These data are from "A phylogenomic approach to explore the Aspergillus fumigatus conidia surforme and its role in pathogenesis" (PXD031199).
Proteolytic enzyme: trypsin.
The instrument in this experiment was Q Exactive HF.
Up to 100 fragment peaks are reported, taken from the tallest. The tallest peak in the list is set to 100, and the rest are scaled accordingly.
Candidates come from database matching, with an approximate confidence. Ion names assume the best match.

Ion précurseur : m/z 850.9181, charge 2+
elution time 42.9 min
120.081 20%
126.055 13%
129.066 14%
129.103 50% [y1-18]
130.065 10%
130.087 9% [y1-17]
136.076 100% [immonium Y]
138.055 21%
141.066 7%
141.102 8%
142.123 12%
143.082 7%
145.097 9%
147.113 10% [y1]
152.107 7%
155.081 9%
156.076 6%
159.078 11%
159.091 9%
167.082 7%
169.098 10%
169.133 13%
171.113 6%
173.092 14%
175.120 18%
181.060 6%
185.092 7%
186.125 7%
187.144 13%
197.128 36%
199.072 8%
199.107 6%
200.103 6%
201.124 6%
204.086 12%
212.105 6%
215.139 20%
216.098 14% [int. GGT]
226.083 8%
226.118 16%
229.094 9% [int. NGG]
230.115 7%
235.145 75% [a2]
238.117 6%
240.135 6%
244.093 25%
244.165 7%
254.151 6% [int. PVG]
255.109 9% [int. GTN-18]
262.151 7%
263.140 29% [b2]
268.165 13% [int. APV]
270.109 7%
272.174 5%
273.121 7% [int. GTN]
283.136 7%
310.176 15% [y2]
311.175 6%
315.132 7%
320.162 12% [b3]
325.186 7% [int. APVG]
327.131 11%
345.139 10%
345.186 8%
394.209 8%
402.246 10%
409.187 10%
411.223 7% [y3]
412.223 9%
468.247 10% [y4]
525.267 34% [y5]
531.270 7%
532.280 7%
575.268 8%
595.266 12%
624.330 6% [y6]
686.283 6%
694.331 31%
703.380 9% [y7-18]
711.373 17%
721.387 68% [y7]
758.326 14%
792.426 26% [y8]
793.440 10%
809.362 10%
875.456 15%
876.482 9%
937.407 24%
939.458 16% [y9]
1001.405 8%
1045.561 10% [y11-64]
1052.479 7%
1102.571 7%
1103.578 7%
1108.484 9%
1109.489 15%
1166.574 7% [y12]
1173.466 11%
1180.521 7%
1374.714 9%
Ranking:
- YVGTNGGLM[Oxidation]APVGGTYK (prob. 0.99)
Calculated mass: 1699.8240 Da | Precursor error: -1.4 ppm | Share of listed intensity explained: 41% | Bond coverage: 12 of 16 | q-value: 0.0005 | Observed mass: 1699.822 Da | Order taken from the database: Y1-V2, T4-N5, G6-L8